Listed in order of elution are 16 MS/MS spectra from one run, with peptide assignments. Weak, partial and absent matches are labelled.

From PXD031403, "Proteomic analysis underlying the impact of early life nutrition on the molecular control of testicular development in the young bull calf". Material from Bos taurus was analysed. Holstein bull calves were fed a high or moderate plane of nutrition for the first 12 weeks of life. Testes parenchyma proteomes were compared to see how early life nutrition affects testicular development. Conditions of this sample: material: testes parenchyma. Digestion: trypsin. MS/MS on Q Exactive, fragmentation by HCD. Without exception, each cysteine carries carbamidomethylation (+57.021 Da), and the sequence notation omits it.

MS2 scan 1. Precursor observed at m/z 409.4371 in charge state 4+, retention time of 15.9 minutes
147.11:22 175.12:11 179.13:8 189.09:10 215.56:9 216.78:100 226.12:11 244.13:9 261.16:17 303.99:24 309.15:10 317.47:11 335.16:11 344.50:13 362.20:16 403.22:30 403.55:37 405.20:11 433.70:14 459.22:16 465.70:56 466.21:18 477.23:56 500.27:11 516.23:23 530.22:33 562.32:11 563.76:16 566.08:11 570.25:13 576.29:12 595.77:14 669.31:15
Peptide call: M(ox)REHVM(ox)NEVDTNK [near certain, 99%]
PTMs: oxidation on M1 and oxidation on M6
Protein match: Nucleobindin 2 (NUCB2, F6Q8A8)
Order not shown by the fragments: M1-V5, M6-N7
Peak labels: 147.11 (y1); 261.16 (y2); 362.20 (y3); 477.23 (y4); 669.31 (b5); 335.16 (b5++); 465.70 (b7++); 530.22 (b8++); 244.13 (y2-NH3); 459.22 (y4-H2O)

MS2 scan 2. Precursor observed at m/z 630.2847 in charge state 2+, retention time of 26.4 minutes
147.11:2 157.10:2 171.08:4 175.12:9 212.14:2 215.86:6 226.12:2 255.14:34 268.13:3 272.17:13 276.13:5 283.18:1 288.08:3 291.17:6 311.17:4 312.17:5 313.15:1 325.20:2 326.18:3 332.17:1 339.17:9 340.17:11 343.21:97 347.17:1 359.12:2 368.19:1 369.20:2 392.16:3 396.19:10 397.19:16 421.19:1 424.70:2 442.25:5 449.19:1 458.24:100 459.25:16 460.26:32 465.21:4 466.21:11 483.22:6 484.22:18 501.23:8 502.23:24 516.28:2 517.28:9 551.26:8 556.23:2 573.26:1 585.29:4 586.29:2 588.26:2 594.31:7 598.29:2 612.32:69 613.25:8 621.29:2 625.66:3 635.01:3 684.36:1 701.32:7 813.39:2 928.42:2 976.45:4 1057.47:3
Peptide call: TTEDEVHICR [very likely, 90%]
PTMs: only the fixed ones
Protein match: Low-density lipoprotein receptor (LDLR, P01131)
Order not shown by the fragments: H7-C9
Peak labels: 175.12 (y1); 585.29 (y4); 684.36 (y5); 813.39 (y6); 928.42 (y7); 1057.47 (y8); 621.29 (prec-H2O++)

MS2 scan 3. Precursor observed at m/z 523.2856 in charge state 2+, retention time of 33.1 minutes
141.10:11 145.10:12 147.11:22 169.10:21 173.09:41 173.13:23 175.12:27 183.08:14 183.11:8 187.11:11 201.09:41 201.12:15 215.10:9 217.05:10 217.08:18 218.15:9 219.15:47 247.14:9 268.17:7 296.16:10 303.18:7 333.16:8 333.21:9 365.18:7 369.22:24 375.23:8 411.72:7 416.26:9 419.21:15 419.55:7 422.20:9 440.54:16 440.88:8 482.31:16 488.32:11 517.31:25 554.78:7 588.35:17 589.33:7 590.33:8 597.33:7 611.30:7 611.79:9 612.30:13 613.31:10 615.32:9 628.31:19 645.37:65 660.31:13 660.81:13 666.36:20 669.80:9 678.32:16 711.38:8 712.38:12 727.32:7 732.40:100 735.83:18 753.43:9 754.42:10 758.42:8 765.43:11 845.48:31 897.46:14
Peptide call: EALSGATLQR [near certain, 99%]
PTMs: none
Protein match: Ciliary rootlet coiled-coil, rootletin (CROCC, E1BBS9)
Order not shown by the fragments: E1-A2
Peak labels: 175.12 (y1); 303.18 (y2); 416.26 (y3); 517.31 (y4); 588.35 (y5); 645.37 (y6); 732.40 (y7); 845.48 (y8); 201.09 (b2); 183.08 (b2-H2O); 296.16 (b3-H2O); 612.30 (b7-H2O); 173.09 (a2)

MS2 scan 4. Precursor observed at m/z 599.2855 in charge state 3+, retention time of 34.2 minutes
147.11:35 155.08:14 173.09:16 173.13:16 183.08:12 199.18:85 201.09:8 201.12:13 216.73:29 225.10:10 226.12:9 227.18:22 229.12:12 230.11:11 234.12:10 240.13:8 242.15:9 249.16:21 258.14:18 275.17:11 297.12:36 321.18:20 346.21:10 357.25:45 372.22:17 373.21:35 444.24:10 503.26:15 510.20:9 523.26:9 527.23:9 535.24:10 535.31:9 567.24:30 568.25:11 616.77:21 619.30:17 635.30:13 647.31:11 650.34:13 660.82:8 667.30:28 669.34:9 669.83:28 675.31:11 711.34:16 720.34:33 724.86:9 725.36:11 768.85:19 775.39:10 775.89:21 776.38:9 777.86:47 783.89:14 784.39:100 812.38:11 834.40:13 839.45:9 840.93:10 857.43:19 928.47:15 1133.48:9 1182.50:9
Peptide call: GALDTTDGHAGLNEAPEK [near certain, 99%]
PTMs: none
Protein match: Microtubule actin crosslinking factor 1 (MACF1, A0AAA9T0L5)
Order not shown by the fragments: G1-A2, D7-H9, G11-E14, P16-E17
Peak labels: 147.11 (y1); 373.21 (y3); 444.24 (y4); 857.43 (y8); 928.47 (y9); 619.30 (y12++); 669.83 (y13++); 720.34 (y14++); 777.86 (y15++); 834.40 (y16++); 242.15 (b3); 258.14 (y2-H2O); 660.82 (y13-H2O++); 711.34 (y14-H2O++); 768.85 (y15-H2O++)
Probable co-eluting peptide: EANFTVSSM(ox)HGDMPQK, 3+, precursor 598.93. Ions: 201.09 (b2); 275.17 (y2); 372.22 (y3); 503.26 (y4); 675.31 (y6); 812.38 (y7); 1133.48 (y10)

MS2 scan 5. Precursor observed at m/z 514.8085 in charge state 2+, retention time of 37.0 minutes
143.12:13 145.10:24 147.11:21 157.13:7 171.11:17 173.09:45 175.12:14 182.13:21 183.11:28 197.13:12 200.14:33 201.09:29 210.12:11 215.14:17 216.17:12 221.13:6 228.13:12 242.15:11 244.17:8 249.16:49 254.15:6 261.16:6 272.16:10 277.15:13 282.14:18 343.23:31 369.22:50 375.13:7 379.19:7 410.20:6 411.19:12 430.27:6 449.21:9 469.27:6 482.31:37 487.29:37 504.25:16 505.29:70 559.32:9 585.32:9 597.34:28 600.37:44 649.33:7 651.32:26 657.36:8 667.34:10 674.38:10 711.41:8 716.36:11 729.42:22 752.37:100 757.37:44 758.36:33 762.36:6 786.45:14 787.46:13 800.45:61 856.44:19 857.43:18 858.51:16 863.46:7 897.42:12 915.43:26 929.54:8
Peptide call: VAAIQQTLGK [very likely, 90%]
PTMs: none
Protein match: Superkiller complex protein 3 (SKIC3, A0A3Q1M8Y4)
Order not shown by the fragments: Q5-G9
Peak labels: 147.11 (y1); 674.38 (y6); 787.46 (y7); 858.51 (y8); 929.54 (y9); 171.11 (b2); 242.15 (b3); 657.36 (y6-NH3); 143.12 (a2)
Probable co-eluting peptide: QVAELGSPVK, 2+, precursor 514.29. Ions: 228.13 (b2); 343.23 (y3); 430.27 (y4); 487.29 (y5); 600.37 (y6); 729.42 (y7); 800.45 (y8)

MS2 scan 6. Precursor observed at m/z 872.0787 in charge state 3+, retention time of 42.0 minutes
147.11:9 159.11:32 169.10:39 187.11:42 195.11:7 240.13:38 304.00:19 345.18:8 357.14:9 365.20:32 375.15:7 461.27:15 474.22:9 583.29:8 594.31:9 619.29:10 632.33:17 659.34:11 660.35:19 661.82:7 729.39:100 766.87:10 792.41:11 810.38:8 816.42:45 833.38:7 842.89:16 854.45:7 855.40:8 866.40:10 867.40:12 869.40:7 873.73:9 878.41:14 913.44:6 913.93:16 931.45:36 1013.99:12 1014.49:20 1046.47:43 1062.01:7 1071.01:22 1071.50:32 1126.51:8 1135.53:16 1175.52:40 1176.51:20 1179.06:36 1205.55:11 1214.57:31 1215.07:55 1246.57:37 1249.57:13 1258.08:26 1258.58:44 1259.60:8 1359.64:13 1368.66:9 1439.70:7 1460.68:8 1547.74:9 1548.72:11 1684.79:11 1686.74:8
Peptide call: VSASENSLAAHSTLAEDDSPGNSQVK [near certain, 99%]
PTMs: none
Protein match: LIM domain and actin binding 1 (LIMA1, A0A3Q1MSV9)
Order not shown by the fragments: S7-L8, G21-N22, S23-V25
Peak labels: 147.11 (y1); 461.27 (y4); 632.33 (y6); 729.39 (y7); 365.20 (y7++); 816.42 (y8); 931.45 (y9); 1046.47 (y10); 1175.52 (y11); 1246.57 (y12); 1359.64 (y13); 1460.68 (y14); 1547.74 (y15); 1684.79 (y16); 842.89 (y16++); 878.41 (y17++); 913.93 (y18++); 1013.99 (y20++); 1071.01 (y21++); 1135.53 (y22++); 1179.06 (y23++); 1214.57 (y24++); 1258.08 (y25++); 187.11 (b2); 345.18 (b4); 474.22 (b5); 1368.66 (b14); 1439.70 (b15); 869.40 (y17-H2O++); 1062.01 (y21-H2O++); 1126.51 (y22-H2O++); 1205.55 (y24-H2O++); 1249.57 (y25-NH3++); 169.10 (b2-H2O); 240.13 (b3-H2O); 913.44 (b10-NH3); 619.29 (b13-H2O++); 833.38 (b17-H2O++); 1176.51 (b24-NH3++); 159.11 (a2); 866.40 (prec-NH3+++); 357.14 (DSPG internal); 375.15 (SASE internal); 1014.49 (y20++ iso1); 1071.50 (y21++ iso1); 1215.07 (y24++ iso1); 1258.58 (y25++ iso1)

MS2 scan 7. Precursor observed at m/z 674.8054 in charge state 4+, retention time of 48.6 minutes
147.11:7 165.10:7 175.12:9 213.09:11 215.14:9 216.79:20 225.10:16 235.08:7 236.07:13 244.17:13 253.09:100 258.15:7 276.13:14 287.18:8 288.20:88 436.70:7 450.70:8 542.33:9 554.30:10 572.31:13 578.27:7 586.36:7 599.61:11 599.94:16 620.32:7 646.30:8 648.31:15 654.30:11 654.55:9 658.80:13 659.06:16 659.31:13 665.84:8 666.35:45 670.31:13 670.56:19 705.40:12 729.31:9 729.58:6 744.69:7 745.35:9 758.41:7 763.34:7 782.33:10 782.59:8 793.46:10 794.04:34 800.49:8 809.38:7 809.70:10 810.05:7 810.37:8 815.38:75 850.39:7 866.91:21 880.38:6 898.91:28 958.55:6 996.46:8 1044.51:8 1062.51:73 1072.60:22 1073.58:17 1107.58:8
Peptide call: DHPDLQGHPTDEM(ox)FESVGDRELR [very likely, 90%]
PTMs: oxidation on M13
Protein match: Lectin, mannose binding 1 (LMAN1, F1ME46)
Order not shown by the fragments: D1-H2, P3-D4, L5-G7, T10-D19, R20-E21
Peak labels: 175.12 (y1); 288.20 (y2); 287.18 (y4++); 850.39 (y14++); 898.91 (y15++); 599.61 (y15+++); 744.69 (y19+++); 815.38 (y21+++); 253.09 (b2); 763.34 (b7); 450.70 (b8++); 866.91 (y15-CH4SO++); 235.08 (b2-H2O); 225.10 (a2); 658.80 (prec-CH4SO++++); 670.31 (prec-H2O++++); 670.56 (prec-NH3++++); 648.31 (PDLQGH internal); 599.94 (y15+++ iso1); 659.06 (prec-CH4SO++++ iso1); 659.31 (prec-CH4SO++++ iso2)
Probable co-eluting peptide: FQNSATLTIQPK, 2+, precursor 674.37. Ions: 147.11 (y1); 244.17 (y2); 586.36 (y5); 800.49 (y7); 958.55 (y9); 1072.60 (y10)

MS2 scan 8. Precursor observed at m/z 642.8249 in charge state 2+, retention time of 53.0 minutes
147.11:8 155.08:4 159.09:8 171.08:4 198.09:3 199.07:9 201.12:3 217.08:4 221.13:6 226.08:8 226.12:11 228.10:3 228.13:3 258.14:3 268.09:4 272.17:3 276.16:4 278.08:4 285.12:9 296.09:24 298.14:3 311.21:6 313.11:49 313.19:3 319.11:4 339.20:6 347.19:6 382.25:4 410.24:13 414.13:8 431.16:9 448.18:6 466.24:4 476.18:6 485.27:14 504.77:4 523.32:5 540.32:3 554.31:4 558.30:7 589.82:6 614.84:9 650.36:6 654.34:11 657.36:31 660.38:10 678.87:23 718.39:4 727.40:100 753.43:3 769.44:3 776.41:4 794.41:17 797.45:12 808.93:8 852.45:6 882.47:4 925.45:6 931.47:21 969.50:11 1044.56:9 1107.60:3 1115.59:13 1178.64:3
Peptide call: DSLSEEVQHLK [very likely, 90%]
PTMs: none
Protein match: Golgin B1 (GOLGB1, A0AAA9SMB5)
Order not shown by the fragments: D1-L3, E6-L10
Peak labels: 147.11 (y1); 753.43 (y6); 882.47 (y7); 969.50 (y8); 298.14 (b3-H2O)

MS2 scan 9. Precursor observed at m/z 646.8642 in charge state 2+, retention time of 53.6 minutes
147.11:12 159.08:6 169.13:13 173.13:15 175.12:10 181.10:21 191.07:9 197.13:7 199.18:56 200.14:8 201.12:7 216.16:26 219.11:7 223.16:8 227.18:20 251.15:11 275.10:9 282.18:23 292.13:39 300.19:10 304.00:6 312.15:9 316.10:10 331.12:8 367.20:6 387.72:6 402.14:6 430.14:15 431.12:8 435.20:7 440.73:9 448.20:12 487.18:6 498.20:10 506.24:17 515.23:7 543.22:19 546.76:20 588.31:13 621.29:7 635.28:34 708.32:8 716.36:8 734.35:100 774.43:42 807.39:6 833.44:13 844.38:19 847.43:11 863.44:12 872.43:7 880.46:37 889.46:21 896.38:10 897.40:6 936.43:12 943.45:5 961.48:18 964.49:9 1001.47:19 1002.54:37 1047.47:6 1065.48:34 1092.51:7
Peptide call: VSLLPAAEEVHK [very likely, 90%]
PTMs: none
Protein match: ITPR interacting domain containing 2 (ITPRID2, A0A3Q1LNI4)
Order not shown by the fragments: V1-L3, P5-H11
Peak labels: 147.11 (y1); 880.46 (y8); 440.73 (y8++); 300.19 (b3); 863.44 (y8-NH3); 588.31 (y11-H2O++); 282.18 (b3-H2O)
Probable co-eluting peptide: EGM(ox)NIVEAMER, 2+, precursor 647.79. Ions: 175.12 (y1); 435.20 (y3); 506.24 (y4); 635.28 (y5); 734.35 (y6); 847.43 (y7); 961.48 (y8)

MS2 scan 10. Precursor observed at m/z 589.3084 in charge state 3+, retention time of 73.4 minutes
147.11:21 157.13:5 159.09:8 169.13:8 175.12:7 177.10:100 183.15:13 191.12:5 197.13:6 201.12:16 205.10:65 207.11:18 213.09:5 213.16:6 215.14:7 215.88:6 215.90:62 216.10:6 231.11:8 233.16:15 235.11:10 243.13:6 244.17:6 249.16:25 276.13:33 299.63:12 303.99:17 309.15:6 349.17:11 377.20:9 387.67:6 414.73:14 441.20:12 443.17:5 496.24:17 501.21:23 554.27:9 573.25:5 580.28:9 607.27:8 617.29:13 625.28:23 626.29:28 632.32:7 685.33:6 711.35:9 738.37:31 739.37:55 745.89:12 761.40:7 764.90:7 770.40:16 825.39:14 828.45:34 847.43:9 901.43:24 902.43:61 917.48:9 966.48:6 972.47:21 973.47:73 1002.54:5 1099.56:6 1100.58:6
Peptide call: HAEYPLNLPVEDIQK [very likely, 90%]
PTMs: none
Protein match: MORC family CW-type zinc finger 3 (MORC3, A0ABI0NXW8)
Order not shown by the fragments: H1-Y4, P9-V10, E11-Q14
Peak labels: 147.11 (y1); 632.32 (y5); 828.45 (y7); 414.73 (y7++); 501.21 (b4); 299.63 (b5++); 711.35 (b6); 825.39 (b7); 770.40 (y13-H2O++)
Probable co-eluting peptide: GFAYIEFSDK, 2+, precursor 588.78. Ions: 205.10 (b2); 276.13 (b3); 349.17 (y3); 496.24 (y4); 625.28 (y5); 738.37 (y6); 901.43 (y7); 972.47 (y8)

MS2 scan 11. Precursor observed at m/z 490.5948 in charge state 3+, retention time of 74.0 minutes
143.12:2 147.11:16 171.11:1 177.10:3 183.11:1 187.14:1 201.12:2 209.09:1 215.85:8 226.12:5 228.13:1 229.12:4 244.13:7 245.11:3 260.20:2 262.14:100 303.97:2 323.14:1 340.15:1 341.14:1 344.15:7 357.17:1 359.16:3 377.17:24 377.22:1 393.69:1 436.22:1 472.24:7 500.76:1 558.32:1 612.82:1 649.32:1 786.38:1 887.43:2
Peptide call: LNELLTHMEELK [very likely, 90%]
PTMs: none
Protein match: Regulator of microtubule dynamics protein 2 (RMDN2, Q2TBQ7)
Order not shown by the fragments: L1-N2, M8-E10
Peak labels: 147.11 (y1); 260.20 (y2); 649.32 (y5); 786.38 (y6); 393.69 (y6++); 887.43 (y7); 500.76 (y8++); 228.13 (b2); 357.17 (b3); 612.82 (y10-H2O++); 340.15 (b3-NH3)

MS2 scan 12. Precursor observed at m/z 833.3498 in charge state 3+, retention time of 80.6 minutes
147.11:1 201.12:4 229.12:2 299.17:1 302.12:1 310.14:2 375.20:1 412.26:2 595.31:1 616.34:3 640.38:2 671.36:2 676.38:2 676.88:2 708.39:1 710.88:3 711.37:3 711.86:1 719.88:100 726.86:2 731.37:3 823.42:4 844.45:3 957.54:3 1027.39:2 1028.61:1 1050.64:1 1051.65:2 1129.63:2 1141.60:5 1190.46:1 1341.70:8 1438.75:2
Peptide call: CVEEAYSLLNEYGDDM(ox)YGPEK [toss-up, 60%]
Peak labels: 147.11 (y1); 1027.39 (y9); 1190.46 (y10)
Probable co-eluting peptide: DLPPDTALLDLQNNK, 2+, precursor 833.94. Ions: 229.12 (b2); 375.20 (y3); 616.34 (y5); 731.37 (y6); 823.42 (b8); 844.45 (y7); 957.54 (y8); 1129.63 (y10); 1341.70 (y12); 1438.75 (y13)

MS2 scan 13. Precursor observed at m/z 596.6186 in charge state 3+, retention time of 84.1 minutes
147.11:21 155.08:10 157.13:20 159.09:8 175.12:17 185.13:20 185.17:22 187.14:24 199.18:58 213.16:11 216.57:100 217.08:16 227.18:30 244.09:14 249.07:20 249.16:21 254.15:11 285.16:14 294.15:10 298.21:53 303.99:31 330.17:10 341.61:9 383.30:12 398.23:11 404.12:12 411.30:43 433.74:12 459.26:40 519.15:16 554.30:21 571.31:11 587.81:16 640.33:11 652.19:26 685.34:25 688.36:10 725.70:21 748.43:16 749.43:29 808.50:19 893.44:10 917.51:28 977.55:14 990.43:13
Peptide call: IIGATDSCGDLMFLM(ox)K [very likely, 90%]
PTMs: oxidation on M15
Order not shown by the fragments: G3-D6, S7-D10, F13-L14
Peak labels: 147.11 (y1); 294.15 (y2); 554.30 (y4); 685.34 (y5); 227.18 (b2); 571.31 (b6); 990.43 (b10); 640.33 (b7-H2O); 199.18 (a2)

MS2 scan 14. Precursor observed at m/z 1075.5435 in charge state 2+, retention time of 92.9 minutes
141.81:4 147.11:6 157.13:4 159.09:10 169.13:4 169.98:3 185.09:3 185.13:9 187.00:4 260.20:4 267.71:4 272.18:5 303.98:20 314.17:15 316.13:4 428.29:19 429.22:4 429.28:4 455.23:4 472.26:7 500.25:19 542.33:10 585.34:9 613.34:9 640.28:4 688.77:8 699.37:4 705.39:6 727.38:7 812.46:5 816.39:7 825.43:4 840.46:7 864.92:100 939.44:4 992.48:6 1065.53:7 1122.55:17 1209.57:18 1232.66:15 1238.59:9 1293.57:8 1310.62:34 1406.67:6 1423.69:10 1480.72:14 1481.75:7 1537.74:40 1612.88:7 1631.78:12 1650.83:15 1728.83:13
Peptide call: ALEWLGSIDTGGTTGYNPGLK [very likely, 90%]
PTMs: none
Protein match: Ig heavy chain variable region (A0A6B9SDM9)
Order not shown by the fragments: A1-L2, S7-G19
Peak labels: 147.11 (y1); 260.20 (y2); 1480.72 (y15); 1537.74 (y16); 1650.83 (y17); 185.13 (b2); 314.17 (b3); 500.25 (b4); 613.34 (b5); 157.13 (a2); 472.26 (a4); 585.34 (a5); 159.09 (immonium W)

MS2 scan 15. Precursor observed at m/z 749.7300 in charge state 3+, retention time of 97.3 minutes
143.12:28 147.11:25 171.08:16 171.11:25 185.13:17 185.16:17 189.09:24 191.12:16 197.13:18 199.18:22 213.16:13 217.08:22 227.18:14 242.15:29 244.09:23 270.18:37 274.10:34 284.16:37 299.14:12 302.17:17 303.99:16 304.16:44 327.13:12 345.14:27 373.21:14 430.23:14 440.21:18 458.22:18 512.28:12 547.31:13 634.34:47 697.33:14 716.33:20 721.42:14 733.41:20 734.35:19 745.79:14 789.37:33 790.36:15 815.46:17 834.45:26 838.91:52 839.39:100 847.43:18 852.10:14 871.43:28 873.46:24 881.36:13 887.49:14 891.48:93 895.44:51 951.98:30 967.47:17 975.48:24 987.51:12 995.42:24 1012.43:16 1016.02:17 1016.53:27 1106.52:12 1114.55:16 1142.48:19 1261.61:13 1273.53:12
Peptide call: STIAGIQDLTENLGTVSSLEAK [very likely, 90%]
PTMs: none
Protein match: Nesprin-2 (SYNE2, F1MF78)
Order not shown by the fragments: S1-T2, I6-L13, S18-A21
Peak labels: 147.11 (y1); 547.31 (y5); 634.34 (y6); 733.41 (y7); 834.45 (y8); 891.48 (y9); 189.09 (b2); 302.17 (b3); 373.21 (b4); 430.23 (b5); 873.46 (y9-H2O); 171.08 (b2-H2O); 284.16 (b3-H2O); 242.15 (IAG internal)
Probable co-eluting peptide: TDGALLVNAMFFKPHWDER, 3+, precursor 749.71. Ions: 217.08 (b2); 274.10 (b3); 304.16 (y2); 345.14 (b4); 458.22 (b5); 967.47 (y7); 1114.55 (y8); 1261.61 (y9)

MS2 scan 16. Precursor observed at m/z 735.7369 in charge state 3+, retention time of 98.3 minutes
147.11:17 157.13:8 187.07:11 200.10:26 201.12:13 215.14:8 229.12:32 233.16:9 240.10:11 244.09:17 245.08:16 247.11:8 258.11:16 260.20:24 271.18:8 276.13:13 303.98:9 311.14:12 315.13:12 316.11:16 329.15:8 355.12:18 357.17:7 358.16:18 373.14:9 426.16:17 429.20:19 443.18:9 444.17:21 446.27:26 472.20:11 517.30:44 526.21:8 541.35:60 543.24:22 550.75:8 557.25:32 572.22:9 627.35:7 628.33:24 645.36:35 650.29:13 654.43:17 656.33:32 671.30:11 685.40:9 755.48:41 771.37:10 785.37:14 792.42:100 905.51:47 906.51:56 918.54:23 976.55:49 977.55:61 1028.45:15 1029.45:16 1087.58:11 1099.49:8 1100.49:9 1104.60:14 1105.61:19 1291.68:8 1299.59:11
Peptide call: LTAQTAVGPVSDFYTLPVGIR [very likely, 90%]
PTMs: none
Protein match: Beta-glucuronidase (GUSB, A3KMY8)
Order not shown by the fragments: L1-T2, A3-F13, P17-R21
Peak labels: 541.35 (y5); 271.18 (y5++); 654.43 (y6); 755.48 (y7); 918.54 (y8); 215.14 (b2)